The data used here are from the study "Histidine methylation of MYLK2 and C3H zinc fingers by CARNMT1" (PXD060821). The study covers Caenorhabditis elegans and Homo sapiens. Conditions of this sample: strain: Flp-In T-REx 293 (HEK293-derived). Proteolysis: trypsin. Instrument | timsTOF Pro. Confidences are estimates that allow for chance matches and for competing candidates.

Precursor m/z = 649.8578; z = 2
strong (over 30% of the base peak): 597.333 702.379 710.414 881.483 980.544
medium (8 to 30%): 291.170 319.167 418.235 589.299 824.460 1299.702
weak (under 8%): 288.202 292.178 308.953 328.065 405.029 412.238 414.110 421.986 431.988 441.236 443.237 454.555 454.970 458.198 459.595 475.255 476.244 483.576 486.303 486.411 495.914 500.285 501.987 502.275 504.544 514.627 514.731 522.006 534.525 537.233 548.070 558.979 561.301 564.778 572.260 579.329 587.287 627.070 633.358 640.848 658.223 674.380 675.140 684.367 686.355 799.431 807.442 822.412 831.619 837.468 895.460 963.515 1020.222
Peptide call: [Acetyl]-IYVGNLPPDIR
P(correct): 80%
Marked peaks: 288.202 (y2); 291.170 (a2); 319.167 (b2); 418.235 (b3); 475.255 (b4); 500.285 (y4); 561.301 (a5); 579.329 (y5-H2O); 589.299 (b5); 597.333 (y5); 640.848 (precursor-H2O^2); 684.367 (b6-H2O); 702.379 (b6); 710.414 (y6); 799.431 (b7); 807.442 (y7-NH3); 824.460 (y7); 881.483 (y8); 963.515 (y9-NH3); 980.544 (y9)